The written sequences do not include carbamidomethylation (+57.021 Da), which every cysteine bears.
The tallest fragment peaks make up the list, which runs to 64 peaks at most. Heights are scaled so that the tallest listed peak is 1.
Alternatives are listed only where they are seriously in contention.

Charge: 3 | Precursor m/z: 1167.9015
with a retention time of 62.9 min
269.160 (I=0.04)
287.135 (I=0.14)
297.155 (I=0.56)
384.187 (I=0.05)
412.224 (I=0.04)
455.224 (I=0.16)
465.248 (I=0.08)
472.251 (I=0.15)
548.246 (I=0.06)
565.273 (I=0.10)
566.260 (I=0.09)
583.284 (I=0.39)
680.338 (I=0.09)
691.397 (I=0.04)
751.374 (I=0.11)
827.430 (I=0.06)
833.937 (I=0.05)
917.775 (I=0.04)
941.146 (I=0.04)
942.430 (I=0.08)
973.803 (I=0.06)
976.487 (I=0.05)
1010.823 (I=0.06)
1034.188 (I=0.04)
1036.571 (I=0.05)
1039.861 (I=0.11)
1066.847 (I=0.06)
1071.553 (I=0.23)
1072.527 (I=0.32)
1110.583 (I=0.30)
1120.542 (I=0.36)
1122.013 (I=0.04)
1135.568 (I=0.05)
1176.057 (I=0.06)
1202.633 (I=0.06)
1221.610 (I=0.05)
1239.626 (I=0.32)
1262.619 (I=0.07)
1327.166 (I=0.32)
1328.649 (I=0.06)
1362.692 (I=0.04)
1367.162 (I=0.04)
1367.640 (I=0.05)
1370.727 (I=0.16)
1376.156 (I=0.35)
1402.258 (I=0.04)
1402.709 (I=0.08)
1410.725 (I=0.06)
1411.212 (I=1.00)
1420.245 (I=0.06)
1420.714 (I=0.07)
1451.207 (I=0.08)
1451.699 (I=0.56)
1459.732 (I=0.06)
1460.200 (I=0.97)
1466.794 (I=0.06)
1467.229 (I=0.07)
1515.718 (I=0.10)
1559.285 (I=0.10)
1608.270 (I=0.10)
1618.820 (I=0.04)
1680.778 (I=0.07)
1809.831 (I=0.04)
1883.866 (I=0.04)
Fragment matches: 412.224 is y4, 827.430 is y9, 1110.583 is y12 +PSV, 1239.626 is y13 +E, 1451.699 is y15 +PD, 1883.866 is y19, 942.430 is y19 2+, 1120.542 is y22 2+ +PPR[+6.0201], 1376.156 is y27 2+, 1460.200 is y29 2+ +PA, 1608.270 is y32 2+ +PAQ, 1072.527 is y32 3+, 287.135 is b3 +TGQ, 384.187 is b4 +P, 455.224 is b5 +A, 583.284 is b6 +Q, 680.338 is b7 +P, 751.374 is b8 +A, 1262.619 is b13, 1618.820 is b16 +PPR[+6.0201], 1221.610 is y13-H2O, 1071.553 is y22-H3PO4 2+, 1135.568 is y23-H3PO4 2+, 1176.057 is y23-NH3 2+, 1327.166 is y27-H3PO4 2+, 1367.162 is y27-H2O 2+, 1367.640 is y27-NH3 2+, 1362.692 is y28-H3PO4 2+, 1411.212 is y29-H3PO4 2+, 1451.207 is y29-H2O 2+, 1515.718 is y30-NH3 2+, 1559.285 is y32-H3PO4 2+, 565.273 is b6-H2O, 566.260 is b6-NH3, 297.155 is internal QPA, 465.248 is internal PAQPA
Likeliest peptide: TGQPAQPAPSAQQPPR[+6.0201]PPAS[+79.9663]PDEPSVAASSVGSSR[+6.0201]
Estimated confidence: 90%
Elemental formula: C131[13C]12H230N45O55P
Precursor error: +2.9 ppm
Intensity explained: 81%
Backbone bonds with an ion: 13 of 34
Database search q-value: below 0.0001
Species: Homo sapiens

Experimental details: Species: Homo sapiens. Recorded for this sample: strain: Jurkat (CD22BBz CAR clone) co-incubated with NALM6; material: cells; time: 15 min co-incubation; extract: phosphopeptides (TiO2 and Fe-NTA enrichment); fraction: high pH fraction 5. Proteins were proteolysed with trypsin. Note that the data were acquired on Q Exactive HF-X with HCD fragmentation.